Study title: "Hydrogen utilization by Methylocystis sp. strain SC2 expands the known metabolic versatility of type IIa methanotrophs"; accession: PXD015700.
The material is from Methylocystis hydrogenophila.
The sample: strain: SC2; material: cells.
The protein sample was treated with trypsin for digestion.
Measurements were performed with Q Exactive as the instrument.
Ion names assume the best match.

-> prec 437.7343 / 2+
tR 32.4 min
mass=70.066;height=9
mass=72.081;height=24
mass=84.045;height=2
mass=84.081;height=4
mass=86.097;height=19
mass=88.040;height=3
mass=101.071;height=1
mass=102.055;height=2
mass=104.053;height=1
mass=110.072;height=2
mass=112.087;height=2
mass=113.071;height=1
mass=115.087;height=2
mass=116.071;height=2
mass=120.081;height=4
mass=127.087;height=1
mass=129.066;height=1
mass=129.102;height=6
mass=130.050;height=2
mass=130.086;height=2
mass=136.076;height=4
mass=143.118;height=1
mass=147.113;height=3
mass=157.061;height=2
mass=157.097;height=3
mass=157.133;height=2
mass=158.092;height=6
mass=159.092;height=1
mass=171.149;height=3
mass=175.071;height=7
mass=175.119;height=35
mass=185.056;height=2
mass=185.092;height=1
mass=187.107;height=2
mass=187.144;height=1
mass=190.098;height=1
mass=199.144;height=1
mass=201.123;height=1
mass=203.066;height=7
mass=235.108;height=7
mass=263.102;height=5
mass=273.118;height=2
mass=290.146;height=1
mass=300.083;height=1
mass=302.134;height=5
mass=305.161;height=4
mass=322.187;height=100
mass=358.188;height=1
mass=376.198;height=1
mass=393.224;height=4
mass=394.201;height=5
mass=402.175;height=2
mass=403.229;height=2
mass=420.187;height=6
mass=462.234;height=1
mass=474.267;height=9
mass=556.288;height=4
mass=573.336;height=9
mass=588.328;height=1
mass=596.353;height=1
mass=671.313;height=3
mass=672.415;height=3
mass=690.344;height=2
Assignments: {"y1 +R": 175.119, "y2 +D": 290.146, "y3 +I": 403.229, "y4 +A": 474.267, "y5 +V": 573.336, "b2 +SD": 203.066, "b3 +V": 302.134, "y1-17": 158.092, "y2-17": 273.118, "b2-18": 185.056, "a2": 175.071, "imm V": 72.081, "imm L/I": 86.097, "imm D": 88.040, "imm R-17": 112.087}
Suggested sequence: SDVVAIDR (99%)
Mods: none | Formula: C36H63N11O14 | Theoretical neutral mass: 873.4556 Da | Precursor error: -1.8 ppm | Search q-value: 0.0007 | Protein: Magnesium transport protein CorA (corA, A0ABX6EH85) | Observed mass: 873.454 Da | Order taken from the database: S1-D2